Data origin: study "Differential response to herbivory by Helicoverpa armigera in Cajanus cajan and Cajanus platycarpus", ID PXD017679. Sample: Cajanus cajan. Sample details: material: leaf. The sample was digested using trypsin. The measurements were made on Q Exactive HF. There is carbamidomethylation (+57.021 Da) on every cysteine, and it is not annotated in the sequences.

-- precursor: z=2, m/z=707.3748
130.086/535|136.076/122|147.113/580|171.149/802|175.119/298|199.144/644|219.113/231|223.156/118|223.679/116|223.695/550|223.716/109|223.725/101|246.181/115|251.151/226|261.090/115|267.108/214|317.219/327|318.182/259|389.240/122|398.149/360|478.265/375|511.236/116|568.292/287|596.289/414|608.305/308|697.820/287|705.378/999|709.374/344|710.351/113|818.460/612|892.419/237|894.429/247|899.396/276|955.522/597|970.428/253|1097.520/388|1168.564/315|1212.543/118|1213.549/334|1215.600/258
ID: VVMEHITTADAVK
Probability: 99%
Elemental formula: C61H104N16O20S
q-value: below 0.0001
From protein: Dihydroorotase, mitochondrial (KK1_033946, A0A151RPT5)
Species: Cajanus cajan
Residues the ladder does not order: M3-E4, T7-D10
Peaks accounted for: y1+ at 147.113 | y2+ at 246.181 | y3+ at 317.219 | y7+ at 705.378 | y8+ at 818.460 | y9+ at 955.522 | y9++ at 478.265 | y11+ at 1215.600 | y11++ at 608.305 | b2+ at 199.144 | b5+ at 596.289 | b6+ at 709.374 | b10+ at 1097.520 | b11+ at 1168.564 | y1-NH3+ at 130.086 | a2+ at 171.149 | a5+ at 568.292 | int HI-CO at 223.156 | int HI at 251.151 | int ME at 261.090 | int EH at 267.108 | int MEH at 398.149 | int MEHI at 511.236